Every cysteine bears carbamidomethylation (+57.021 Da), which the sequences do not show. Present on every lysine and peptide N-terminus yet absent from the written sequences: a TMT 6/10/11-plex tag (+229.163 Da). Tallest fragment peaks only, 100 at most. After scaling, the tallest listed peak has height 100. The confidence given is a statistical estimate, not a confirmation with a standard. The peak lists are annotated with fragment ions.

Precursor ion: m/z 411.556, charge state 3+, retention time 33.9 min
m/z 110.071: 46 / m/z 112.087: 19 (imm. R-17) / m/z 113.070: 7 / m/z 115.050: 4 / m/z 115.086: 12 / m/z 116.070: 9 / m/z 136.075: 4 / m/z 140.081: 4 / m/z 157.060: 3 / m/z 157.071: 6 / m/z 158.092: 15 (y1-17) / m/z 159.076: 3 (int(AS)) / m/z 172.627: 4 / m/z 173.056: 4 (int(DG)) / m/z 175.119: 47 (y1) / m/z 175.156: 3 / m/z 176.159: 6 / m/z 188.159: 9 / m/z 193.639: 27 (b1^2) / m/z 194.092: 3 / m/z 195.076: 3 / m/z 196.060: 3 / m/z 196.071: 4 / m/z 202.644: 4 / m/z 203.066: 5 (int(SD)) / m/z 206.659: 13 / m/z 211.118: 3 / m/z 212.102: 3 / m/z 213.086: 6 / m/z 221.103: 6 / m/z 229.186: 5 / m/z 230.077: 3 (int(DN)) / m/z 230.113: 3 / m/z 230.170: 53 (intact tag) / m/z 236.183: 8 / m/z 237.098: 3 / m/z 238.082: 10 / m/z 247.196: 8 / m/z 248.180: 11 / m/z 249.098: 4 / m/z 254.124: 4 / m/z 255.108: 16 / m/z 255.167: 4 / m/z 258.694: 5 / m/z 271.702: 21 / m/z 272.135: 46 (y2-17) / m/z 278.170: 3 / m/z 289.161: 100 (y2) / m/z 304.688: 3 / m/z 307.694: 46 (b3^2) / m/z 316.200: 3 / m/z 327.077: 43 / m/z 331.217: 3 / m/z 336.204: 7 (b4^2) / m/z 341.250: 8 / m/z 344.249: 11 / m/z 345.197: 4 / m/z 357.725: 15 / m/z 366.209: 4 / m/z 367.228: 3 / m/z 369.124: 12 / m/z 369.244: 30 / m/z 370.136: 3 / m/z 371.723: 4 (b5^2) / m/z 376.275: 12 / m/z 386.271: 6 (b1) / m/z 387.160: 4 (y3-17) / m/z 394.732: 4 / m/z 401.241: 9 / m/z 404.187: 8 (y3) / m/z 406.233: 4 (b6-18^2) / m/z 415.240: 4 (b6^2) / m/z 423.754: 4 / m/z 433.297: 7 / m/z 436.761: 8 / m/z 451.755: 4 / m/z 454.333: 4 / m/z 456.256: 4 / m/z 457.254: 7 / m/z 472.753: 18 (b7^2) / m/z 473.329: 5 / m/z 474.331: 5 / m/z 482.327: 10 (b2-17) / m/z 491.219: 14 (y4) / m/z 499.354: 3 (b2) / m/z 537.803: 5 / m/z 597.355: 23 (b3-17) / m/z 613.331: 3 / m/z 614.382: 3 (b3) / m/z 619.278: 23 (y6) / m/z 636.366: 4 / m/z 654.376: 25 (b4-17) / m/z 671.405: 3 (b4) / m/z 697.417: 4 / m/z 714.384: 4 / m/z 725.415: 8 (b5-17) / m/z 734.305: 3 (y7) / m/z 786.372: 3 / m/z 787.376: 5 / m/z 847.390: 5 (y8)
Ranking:
* RLDGASDNR [0.99]
Elemental formula: C46[13C]4H86N17[15N]O18 | Calculated mass: 1231.6472 Da | Matched intensity: 52% | Backbone bonds with an ion: 8 of 8 | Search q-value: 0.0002 | Organism: Homo sapiens | Measured neutral mass: 1231.646 Da | Order not fixed by the main ion series: none

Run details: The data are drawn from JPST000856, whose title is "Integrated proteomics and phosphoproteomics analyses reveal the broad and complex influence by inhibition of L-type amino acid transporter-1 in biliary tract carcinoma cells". The sample analysed here came from Homo sapiens. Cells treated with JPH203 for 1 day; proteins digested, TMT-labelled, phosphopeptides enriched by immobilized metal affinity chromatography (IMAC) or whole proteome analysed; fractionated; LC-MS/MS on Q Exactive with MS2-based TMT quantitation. The sample: strain: KKU-213; material: biliary tract cancer cells; extract: whole proteome. Cleavage enzyme: trypsin. Spectra were acquired on Q Exactive.